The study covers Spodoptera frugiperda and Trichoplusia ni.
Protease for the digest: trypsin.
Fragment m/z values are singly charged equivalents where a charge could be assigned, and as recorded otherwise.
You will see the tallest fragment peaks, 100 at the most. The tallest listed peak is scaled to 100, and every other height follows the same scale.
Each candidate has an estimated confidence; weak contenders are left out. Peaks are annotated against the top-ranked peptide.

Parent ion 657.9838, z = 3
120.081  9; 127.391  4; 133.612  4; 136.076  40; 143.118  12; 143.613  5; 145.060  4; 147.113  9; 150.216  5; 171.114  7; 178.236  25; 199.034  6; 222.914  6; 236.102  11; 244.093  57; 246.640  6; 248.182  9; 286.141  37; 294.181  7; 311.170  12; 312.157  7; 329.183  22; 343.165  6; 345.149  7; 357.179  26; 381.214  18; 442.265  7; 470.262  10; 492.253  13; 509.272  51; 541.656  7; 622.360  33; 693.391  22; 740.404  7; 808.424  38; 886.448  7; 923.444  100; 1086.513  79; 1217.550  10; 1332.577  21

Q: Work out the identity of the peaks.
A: 120.081 -> imm(F), 136.076 -> imm(Y), 143.118 -> internal LG-CO, 145.060 -> a2, 147.113 -> y1, 171.114 -> internal LG, 244.093 -> b3, 286.141 -> internal GLD, 294.181 -> y2, 329.183 -> a4, 357.179 -> b4, 381.214 -> y3, 442.265 -> a5, 470.262 -> b5, 492.253 -> y4-NH3, 509.272 -> y4, 622.360 -> y5, 693.391 -> y6, 808.424 -> y7, 923.444 -> y8, 1086.513 -> y9, 1217.550 -> y10, 1332.577 -> y11

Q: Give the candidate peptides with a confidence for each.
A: GDALLGLDMYDDAIQSFK, probability 99%